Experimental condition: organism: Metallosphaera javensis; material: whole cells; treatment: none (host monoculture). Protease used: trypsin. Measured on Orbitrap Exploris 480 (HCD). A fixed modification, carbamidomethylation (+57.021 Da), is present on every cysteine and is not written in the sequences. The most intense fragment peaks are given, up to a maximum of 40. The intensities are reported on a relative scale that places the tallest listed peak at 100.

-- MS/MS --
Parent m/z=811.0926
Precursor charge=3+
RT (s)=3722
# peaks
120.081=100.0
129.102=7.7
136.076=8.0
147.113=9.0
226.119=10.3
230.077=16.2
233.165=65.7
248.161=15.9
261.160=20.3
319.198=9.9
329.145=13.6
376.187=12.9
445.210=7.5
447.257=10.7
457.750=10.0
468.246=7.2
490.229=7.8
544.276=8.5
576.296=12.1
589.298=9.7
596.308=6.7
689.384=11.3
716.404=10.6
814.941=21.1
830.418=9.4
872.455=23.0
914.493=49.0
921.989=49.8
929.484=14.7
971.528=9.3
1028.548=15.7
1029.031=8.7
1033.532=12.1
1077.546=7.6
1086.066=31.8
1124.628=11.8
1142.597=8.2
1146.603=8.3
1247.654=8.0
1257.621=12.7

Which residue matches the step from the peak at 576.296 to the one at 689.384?
gap=113.088; residue=leucine or isoleucine (L/I); residue mass=113.084

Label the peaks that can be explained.
147.113	y1
248.161	y2
319.198	y3
447.257	y4
576.296	y5
689.384	y6
914.493	y8
457.750	y8^2
1124.628	y10
814.941	y14^2
872.455	y15^2
921.989	y16^2
971.528	y17^2
1028.548	y18^2
1086.066	y19^2
1142.597	y20^2
261.160	b2
376.187	b3
490.229	b4
589.298	b5
129.102	y1-H2O
1077.546	y19-NH3^2
233.165	a2
226.119	int PQ
230.077	int DN
329.145	int DNV
468.246	int PQIE
596.308	int PQIEQ
120.081	F immonium
136.076	Y immonium

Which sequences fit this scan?
FLDNVVDANRYPLPQIEQATK [0.99]